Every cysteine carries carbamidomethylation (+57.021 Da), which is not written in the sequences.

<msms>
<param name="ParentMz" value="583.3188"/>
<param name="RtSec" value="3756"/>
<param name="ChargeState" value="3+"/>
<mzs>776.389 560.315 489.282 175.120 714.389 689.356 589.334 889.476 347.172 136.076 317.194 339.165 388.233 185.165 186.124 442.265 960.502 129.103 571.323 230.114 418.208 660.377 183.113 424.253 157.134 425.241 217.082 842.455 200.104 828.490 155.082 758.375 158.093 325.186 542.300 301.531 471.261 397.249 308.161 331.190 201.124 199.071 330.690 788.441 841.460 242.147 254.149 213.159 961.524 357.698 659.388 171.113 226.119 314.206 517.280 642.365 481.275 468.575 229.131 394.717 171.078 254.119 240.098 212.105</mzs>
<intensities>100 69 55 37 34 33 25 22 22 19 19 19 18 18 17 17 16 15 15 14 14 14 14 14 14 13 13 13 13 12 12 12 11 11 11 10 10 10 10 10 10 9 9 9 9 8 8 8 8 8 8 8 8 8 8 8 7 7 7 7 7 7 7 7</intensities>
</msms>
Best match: QTLVFAQALSEATAAAR [0.99]
Chemical formula: C76H126N22O25; Theoretical neutral mass: 1746.9264 Da; Error: +4.6 ppm; Intensity explained: 71%; Observed mass: 1746.935 Da
Peaks accounted for: 158.093 y1-NH3, 175.120 y1, 183.113 internal LS-H2O, 185.165 internal LV-CO, 199.071 internal SE-H2O, 200.104 internal AQ, 201.124 internal LS, 212.105 b2-H2O, 213.159 internal LV, 217.082 internal SE, 229.131 y2-NH3, 230.114 b2, 314.206 internal TLV, 317.194 y3, 325.186 b3-H2O, 347.172 internal FAQ, 388.233 y4, 418.208 internal FAQA, 424.253 b4-H2O, 425.241 b4-NH3, 442.265 b4, 471.261 y5-H2O, 489.282 y5, 542.300 y6-H2O, 560.315 y6, 571.323 b5-H2O, 589.334 b5, 642.365 b6-H2O, 660.377 b6, 689.356 y7, 758.375 y8-H2O, 776.389 y8, 788.441 b7, 841.460 b8-H2O, 842.455 b8-NH3, 889.476 y9, 960.502 y10

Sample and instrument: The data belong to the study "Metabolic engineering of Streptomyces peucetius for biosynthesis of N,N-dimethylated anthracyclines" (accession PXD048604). The sample under study is from Streptomyces peucetius subsp. caesius. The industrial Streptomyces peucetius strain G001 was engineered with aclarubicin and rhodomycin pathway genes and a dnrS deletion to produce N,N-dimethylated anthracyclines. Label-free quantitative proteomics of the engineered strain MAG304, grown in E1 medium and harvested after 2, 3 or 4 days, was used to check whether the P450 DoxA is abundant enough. Proteins were subjected to digestion with trypsin. MS instrument: Q Exactive HF | fragmentation: HCD.